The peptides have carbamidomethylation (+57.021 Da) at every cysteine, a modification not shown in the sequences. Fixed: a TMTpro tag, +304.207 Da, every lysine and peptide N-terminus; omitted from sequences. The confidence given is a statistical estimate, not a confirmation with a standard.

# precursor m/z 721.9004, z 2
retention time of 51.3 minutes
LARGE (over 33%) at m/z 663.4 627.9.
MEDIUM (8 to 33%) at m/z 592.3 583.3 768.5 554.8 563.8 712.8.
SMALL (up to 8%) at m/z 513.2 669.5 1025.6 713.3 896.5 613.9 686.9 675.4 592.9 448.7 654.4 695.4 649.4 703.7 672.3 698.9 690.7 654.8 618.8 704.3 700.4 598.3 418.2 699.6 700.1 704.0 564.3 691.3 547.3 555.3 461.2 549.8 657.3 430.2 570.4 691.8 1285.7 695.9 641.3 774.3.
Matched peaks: 663.4 b_11 2+; 627.9 b_10 2+; 592.3 b_9 2+; 583.3 b_9-H2O 2+; 768.5 b_5; 554.8 b_8-H2O 2+; 563.8 b_8 2+; 712.8 p-H2O 2+; 513.2 b_7 2+; 669.5 b_4; 1025.6 b_7; 896.5 b_6; 675.4 y_7; 448.7 b_6 2+
Sequence: VGHAVQETGAAV [very strong]
PTMs: only the fixed ones | Theoretical neutral mass: 1441.7850 Da | Mass error: +0.9 ppm | Protein's organism: Streptomyces formicae | Observed mass: 1441.786 Da | Stretches of unproven order: V1-A4

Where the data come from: Sample species: Streptomyces formicae. Recorded for this sample: material: whole-cell biomass; medium: SFM agar; time: 5 days growth. Proteolysis was carried out with trypsin. The instrument in this experiment was Orbitrap Eclipse; ions were fragmented by CID. Fragment tolerance: 0.5 m/z.